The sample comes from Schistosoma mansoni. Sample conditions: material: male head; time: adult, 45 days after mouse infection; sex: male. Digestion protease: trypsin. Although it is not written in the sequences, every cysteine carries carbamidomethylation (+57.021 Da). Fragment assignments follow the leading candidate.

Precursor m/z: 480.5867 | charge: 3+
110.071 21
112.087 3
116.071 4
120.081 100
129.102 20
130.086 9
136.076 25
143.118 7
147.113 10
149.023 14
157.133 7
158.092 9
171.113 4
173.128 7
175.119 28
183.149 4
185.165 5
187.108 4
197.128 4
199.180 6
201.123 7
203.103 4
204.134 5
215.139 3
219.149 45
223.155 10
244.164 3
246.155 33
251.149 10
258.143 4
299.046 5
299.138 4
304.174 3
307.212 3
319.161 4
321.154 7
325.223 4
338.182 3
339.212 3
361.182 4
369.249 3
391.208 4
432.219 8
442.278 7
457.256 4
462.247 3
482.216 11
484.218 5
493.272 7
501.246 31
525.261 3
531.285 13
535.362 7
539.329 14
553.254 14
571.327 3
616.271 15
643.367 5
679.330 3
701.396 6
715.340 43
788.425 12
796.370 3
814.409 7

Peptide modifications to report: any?
None.

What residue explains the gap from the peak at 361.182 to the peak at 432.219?
The residue matching the gap of 71.037 is alanine (A), residue mass 71.037.

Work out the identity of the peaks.
m/z 175.119: y1 +R
m/z 246.155: y2 +A
m/z 361.182: y3 +D
m/z 432.219: y4 +A
m/z 531.285: y5 +V
m/z 701.396: y7 +GL
m/z 788.425: y8 +S
m/z 251.149: b2 +HI
m/z 482.216: b4 +AC
m/z 553.254: b5 +A
m/z 796.370: b8 +VSG
m/z 158.092: y1-NH3
m/z 304.174: b3-H2O
m/z 223.155: a2
m/z 525.261: a5
m/z 258.143: AVS internal
m/z 110.071: imm. H
m/z 112.087: imm. R-NH3

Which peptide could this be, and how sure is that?
HIACAVSGLVADAR - 99%

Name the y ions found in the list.
y1, y2, y3, y4, y5, y7 and y8.

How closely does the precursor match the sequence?
The expected m/z is 480.5856, making the error +2.2 ppm.